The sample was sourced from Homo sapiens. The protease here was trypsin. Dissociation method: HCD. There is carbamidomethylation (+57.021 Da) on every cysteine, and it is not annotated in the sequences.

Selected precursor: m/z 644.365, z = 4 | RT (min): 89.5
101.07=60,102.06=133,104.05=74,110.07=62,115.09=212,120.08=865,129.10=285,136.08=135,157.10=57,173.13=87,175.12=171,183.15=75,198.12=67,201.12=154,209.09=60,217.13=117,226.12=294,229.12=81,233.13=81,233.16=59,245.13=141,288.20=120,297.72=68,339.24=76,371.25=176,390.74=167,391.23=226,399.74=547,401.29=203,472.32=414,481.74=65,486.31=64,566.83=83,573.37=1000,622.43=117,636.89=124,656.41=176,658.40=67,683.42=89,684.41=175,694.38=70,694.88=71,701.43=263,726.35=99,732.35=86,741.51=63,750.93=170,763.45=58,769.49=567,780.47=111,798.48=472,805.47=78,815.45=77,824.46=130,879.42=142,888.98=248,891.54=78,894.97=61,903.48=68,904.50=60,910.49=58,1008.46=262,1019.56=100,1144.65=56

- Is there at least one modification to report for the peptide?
  No.

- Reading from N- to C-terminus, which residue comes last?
  It is arginine (R).

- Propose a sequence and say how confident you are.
  FPLKGLLPYDKDLFEPQTALLR
Confidence: 0.99
Close rivals: none

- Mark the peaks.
  573.37 is y5, 120.08 is F immonium, 769.49 is b7, 399.74 is y7(2+), 798.48 is y7, 472.32 is y4, 226.12 is PQ internal, 701.43 is y6, 888.98 is b15(2+), 391.23 is y7-NH3(2+), 401.29 is y3, 656.41 is b6, 684.41 is y6-NH3, 175.12 is y1, 750.93 is b13(2+), 390.74 is y7-H2O(2+), 201.12 is DL-CO internal, 245.13 is b2, 136.08 is Y immonium, 102.06 is E immonium, 824.46 is b14(2+), 288.20 is y2, 622.43 is PLKGLL internal, 217.13 is a2, 780.47 is y7-H2O, 683.42 is y6-H2O, 732.35 is PYDKDL internal, 229.12 is DL internal, 815.45 is b14-H2O(2+), 339.24 is PLK internal, 694.88 is b12(2+) isotope, 694.38 is b12(2+), 903.48 is y15(2+), 198.12 is PQ-CO internal, 486.31 is b4, 741.51 is a7, 101.07 is Q immonium, 910.49 is y8-NH3, 1144.65 is b10

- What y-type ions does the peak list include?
  y1, y2, y3, y4, y5, y6, y7 and y15.

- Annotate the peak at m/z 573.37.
  That peak, m/z 573.37, is y5: the last 5 residues (TALLR), charge 1+.

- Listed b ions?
  b2, b4, b6, b7, b10, b12, b13, b14 and b15.

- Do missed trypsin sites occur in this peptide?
  2 missed: after K4 and K11.